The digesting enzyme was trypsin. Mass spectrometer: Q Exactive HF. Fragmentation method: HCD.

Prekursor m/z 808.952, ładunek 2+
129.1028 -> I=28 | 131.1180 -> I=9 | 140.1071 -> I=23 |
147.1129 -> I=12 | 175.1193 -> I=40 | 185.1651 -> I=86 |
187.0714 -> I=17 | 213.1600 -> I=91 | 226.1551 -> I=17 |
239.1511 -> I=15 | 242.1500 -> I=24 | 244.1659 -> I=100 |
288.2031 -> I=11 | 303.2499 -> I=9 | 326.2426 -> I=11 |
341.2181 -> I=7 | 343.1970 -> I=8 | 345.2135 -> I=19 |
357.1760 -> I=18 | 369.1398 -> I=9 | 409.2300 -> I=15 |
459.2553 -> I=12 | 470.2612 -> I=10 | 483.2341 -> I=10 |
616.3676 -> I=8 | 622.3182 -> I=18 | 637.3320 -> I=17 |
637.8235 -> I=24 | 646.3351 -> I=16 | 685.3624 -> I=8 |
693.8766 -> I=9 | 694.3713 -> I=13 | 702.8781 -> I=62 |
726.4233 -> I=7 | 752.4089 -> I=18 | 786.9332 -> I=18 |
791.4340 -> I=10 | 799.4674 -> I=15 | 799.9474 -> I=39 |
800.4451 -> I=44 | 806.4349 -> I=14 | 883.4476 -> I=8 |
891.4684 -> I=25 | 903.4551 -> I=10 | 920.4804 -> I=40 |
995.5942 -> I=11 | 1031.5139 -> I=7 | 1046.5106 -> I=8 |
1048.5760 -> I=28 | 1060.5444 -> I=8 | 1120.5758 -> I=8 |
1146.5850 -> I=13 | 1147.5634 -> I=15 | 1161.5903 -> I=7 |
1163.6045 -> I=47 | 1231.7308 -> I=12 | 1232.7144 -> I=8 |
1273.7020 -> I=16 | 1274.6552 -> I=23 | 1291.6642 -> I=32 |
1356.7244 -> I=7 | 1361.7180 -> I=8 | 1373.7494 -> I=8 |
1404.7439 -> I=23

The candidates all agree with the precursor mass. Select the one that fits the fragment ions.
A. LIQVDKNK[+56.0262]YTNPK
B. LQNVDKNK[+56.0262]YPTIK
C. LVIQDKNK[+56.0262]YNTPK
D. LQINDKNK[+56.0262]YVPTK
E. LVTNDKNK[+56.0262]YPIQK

Answer: C
The b and y ion matches total 11 for A, 3 for B, 18 for C, 4 for D and 5 for E.

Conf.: high
Fragment matches:
y1-18: 129.1028
y1: 147.1129
a2: 185.1651
b2: 213.1600
y2-18: 226.1551
IQ internal: 242.1500
y2: 244.1659
b3: 326.2426
VIQ internal: 341.2181
y3: 345.2135
IQD internal: 357.1760
y4: 459.2553
y5: 622.3182
y10-18^2: 637.3320
y10-17^2: 637.8235
y10^2: 646.3351
y11-18^2: 693.8766
y11-17^2: 694.3713
y11^2: 702.8781
y12^2: 752.4089
parent-18^2: 799.9474
parent-17^2: 800.4451
y6: 806.4349
y7-17: 903.4551
y7: 920.4804
b8: 995.5942
y8: 1048.5760
y9-17: 1146.5850
y9: 1163.6045
y10: 1291.6642
b11-17: 1356.7244
b11: 1373.7494
y11: 1404.7439